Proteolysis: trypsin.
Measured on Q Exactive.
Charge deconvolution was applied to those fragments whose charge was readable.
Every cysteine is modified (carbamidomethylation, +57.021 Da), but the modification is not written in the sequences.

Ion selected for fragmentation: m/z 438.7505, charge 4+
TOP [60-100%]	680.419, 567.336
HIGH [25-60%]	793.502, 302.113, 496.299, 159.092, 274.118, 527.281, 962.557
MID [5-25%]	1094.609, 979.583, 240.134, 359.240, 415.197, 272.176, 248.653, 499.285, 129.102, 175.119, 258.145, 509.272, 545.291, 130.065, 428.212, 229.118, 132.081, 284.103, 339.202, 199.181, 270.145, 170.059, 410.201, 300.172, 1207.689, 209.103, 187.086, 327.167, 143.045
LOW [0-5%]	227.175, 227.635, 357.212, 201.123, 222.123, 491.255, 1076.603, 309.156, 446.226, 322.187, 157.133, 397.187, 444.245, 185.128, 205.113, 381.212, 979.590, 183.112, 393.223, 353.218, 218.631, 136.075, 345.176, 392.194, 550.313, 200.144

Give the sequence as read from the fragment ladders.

With m/z 438.7505 and charge 4+, the precursor has a neutral mass of 1750.973 Da.

Reading from the C-terminal end, the y series starts at water plus a proton (19.018):
y1 175.119: +156.101 = R
y3 359.240: +184.121 = possibly A + L/I
y4 496.299: +137.059 = H
y5 567.336: +71.037 = A
y6 680.419: +113.083 = L/I
y7 793.502: +113.083 = L/I
y8 979.583: +186.081 = W
y9 1094.609: +115.026 = D
y10 1207.689: +113.080 = L/I
Taking the last y ion from MH+ leaves 544.29 = an unassigned stretch

From the N-terminus, the b series, with one proton (1.007) as its origin:
b2 258.145: +257.138 = possibly E + K, or R + T
b3 345.176: +87.031 = S
b4 446.226: +101.050 = T
b5 545.291: +99.065 = V

These steps get as far as <257.138>STVLDWLLAH<184.121>R, leaving the gaps open. Read L as L or I.

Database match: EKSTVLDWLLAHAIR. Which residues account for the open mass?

EK accounts for the 257.138 gap (calc. 257.138).
AI accounts for the 184.121 gap (calc. 184.121).
Total: 1750.973 Da calculated, 1750.973 Da from the precursor.

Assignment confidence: near certain, 99%
Marked peaks: 680.419 -> y6, 567.336 -> y5, 793.502 -> y7, 302.113 -> int(DW), 496.299 -> y4, 159.092 -> imm. W, 274.118 -> int(DW-CO), 527.281 -> b5-H2O, 962.557 -> y8-NH3, 1094.609 -> y9, 979.583 -> y8, 240.134 -> b2-H2O, 359.240 -> y3, 415.197 -> int(LDW), 272.176 -> int(WL-CO), 248.653 -> y4(2+), 175.119 -> y1, 258.145 -> b2, 545.291 -> b5, 428.212 -> b4-H2O, 229.118 -> int(LD), 199.181 -> int(LL-CO), 300.172 -> int(WL), 1207.689 -> y10, 209.103 -> int(AH), 327.167 -> b3-H2O, 227.175 -> int(LL), 201.123 -> int(TV), 1076.603 -> y9-H2O, 446.226 -> b4, 322.187 -> int(LAH), 157.133 -> int(LA-CO), 185.128 -> int(LA), 183.112 -> int(TV-H2O), 393.223 -> int(LAHA), 345.176 -> b3, 550.313 -> y5-NH3